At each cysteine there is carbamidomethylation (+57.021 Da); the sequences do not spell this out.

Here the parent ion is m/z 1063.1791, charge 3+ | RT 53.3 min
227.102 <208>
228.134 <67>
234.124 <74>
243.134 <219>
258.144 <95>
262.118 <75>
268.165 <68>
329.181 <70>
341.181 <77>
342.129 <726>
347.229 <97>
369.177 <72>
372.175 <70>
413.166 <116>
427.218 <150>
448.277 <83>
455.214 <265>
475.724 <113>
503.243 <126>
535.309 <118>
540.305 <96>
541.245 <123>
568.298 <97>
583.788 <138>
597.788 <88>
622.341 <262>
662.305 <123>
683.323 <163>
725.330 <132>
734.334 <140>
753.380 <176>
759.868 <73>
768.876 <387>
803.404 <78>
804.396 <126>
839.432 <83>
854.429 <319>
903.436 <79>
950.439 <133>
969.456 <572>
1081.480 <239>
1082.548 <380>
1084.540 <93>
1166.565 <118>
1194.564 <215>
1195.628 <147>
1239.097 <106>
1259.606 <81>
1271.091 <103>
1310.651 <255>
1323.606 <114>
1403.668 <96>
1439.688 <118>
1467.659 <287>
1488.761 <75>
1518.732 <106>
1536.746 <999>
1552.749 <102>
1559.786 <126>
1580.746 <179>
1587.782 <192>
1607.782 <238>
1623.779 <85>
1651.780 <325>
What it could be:
1) LEEFRQM[+15.9949]MIESGIAPEDLLDTMSSTTVK 98%
PTMs: oxidation on M7 | Formula: C135H223N33O49S3 | Theoretical neutral mass: 3186.5135 Da | Explained intensity: 85% | Cleavages seen: 21 of 27 | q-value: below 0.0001
Assignments:
- int(PE), 227.10
- b2, 243.13
- int(SGI), 258.14
- int(SGIA), 329.18
- int(PED), 342.13
- y3, 347.23
- b3, 372.18
- int(APED), 413.17
- y4, 448.28
- int(PEDL), 455.21
- b7^2+, 475.72
- y5, 535.31
- b8^2+, 541.25
- int(PEDLL), 568.30
- b9^2+, 597.79
- y6, 622.34
- b10^2+, 662.31
- int(PEDLLD), 683.32
- b12-H2O^2+, 725.33
- b12^2+, 734.33
- y7, 753.38
- y14-H2O^2+, 759.87
- y14^2+, 768.88
- b6, 803.40
- y15^2+, 804.40
- y8, 854.43
- b7, 950.44
- y9, 969.46
- b8, 1081.48
- y10, 1082.55
- a9, 1166.57
- b9, 1194.56
- y11, 1195.63
- b10-CH4SO, 1259.61
- y12, 1310.65
- b10, 1323.61
- b12-CH4SO, 1403.67
- y13, 1439.69
- b12, 1467.66
- y14-H2O, 1518.73
- y14, 1536.75
- a13, 1552.75
- b13, 1580.75
- b14-CH4SO, 1587.78
- y15, 1607.78
- a14, 1623.78
- b14, 1651.78

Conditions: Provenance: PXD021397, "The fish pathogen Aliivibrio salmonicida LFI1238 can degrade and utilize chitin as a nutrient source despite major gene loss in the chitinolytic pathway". Origin (species): Aliivibrio salmonicida LFI1238. Sample conditions: strain: LFI1238; medium: minimal medium with 1% beta-chitin as sole carbon source; time: mid-exponential phase. Proteins were proteolysed with trypsin. Spectra were recorded on Q Exactive using HCD fragmentation.